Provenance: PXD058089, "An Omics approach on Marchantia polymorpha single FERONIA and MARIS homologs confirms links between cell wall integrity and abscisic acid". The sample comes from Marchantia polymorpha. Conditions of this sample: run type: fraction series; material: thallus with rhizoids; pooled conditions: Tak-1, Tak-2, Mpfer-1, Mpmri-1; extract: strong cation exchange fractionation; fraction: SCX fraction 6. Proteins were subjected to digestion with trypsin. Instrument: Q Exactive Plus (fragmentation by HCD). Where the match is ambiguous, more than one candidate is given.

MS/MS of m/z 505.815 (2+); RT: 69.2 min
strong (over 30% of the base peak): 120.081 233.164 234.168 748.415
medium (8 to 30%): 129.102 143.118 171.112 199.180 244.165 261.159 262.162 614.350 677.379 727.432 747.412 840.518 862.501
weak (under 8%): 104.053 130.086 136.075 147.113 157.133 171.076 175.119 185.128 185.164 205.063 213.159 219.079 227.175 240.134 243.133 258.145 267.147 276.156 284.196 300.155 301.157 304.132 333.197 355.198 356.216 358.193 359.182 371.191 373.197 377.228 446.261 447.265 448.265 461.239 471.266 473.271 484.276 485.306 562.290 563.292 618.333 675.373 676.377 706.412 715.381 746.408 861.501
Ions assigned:
| m/z | ion |
|---|---|
| 147.113 | y1 |
| 244.165 | y2 |
| 485.306 | y4 |
| 614.350 | y5 |
| 727.432 | y6 |
| 840.518 | y7 |
| 171.112 | b2 |
| 284.196 | b3 |
| 129.102 | y1-18 |
| 130.086 | y1-17 |
| 355.198 | y3-17 |
| 143.118 | a2 |
| 356.216 | internal LLE |
| 371.191 | internal ELQ |
| 484.276 | internal LELQ |
Suggested sequence: AVLLELQPK - 99%
Monoisotopic mass: 1009.6172 Da
Matched intensity: 24%
Bonds covered: 6 of 8
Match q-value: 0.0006